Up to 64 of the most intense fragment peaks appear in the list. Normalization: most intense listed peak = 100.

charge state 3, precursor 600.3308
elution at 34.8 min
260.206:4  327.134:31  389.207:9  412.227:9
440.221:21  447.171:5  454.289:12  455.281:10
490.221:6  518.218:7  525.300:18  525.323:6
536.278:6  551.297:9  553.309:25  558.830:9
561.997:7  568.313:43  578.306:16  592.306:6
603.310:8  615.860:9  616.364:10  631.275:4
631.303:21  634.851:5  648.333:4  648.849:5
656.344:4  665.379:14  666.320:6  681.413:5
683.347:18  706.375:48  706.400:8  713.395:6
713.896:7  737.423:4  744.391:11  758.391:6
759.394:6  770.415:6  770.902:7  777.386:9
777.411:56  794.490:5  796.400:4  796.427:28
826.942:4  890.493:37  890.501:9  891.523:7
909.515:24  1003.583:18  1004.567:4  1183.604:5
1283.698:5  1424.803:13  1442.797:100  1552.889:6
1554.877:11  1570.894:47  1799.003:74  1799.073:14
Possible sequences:
- DLKPDNLLIAHDGHIK, 99%
Mods: none | Theoretical neutral mass: 1797.9737 Da | Precursor mass error: -1.8 ppm | Backbone bonds with an ion: 12 of 15 | Precursor neutral mass: 1797.971 Da | Residues the ladder does not order: P4-D5, H11-D12, G13-H14
Interpreted peaks: {"327.134": "internal PDN", "389.207": "y7++", "440.221": "internal PDNL", "454.289": "y4", "551.297": "y5-H2O", "553.309": "internal PDNLL", "558.830": "y10++", "561.997": "y15+++", "615.860": "y11++", "616.364": "y11++ isotope", "666.320": "b6-NH3", "683.347": "b6", "706.375": "y6", "713.395": "y13-NH3++", "713.896": "y13-NH3++ isotope", "759.394": "y7-H2O", "770.415": "b14++", "777.411": "y7", "796.427": "b7", "826.942": "b15++", "890.493": "y8", "909.515": "b8", "1003.583": "y9", "1424.803": "y13-H2O", "1442.797": "y13", "1552.889": "y14-H2O", "1570.894": "y14", "1799.003": "precursor"}

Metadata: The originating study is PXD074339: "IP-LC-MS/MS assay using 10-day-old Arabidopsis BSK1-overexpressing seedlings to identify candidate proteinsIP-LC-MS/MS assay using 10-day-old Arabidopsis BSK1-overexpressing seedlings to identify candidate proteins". Organism of origin: Arabidopsis thaliana. The sample: material: seedlings; time: 10 days; extract: anti-GFP immunoprecipitation. Digestion was done with trypsin. Acquisition: CID on timsTOF Pro.